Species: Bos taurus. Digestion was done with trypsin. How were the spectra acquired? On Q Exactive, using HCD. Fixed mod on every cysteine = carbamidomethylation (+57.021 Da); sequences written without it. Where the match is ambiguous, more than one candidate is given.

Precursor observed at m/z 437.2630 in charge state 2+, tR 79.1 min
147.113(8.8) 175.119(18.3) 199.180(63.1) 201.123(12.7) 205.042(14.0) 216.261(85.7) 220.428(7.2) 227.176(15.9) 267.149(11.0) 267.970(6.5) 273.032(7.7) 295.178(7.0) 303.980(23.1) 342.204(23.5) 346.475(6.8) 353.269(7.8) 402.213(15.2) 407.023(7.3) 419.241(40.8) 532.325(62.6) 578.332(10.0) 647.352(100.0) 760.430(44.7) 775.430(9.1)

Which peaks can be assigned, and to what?
175.119 (y1), 419.241 (y3), 532.325 (y4), 647.352 (y5), 760.430 (y6), 227.176 (b2), 342.204 (b3), 402.213 (y3-NH3), 199.180 (a2)

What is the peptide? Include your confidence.
#1 ILDIPFR: secure

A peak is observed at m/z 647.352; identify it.
It is y5 at m/z 647.352: the last 5 residues (DIPFR), charge 1+.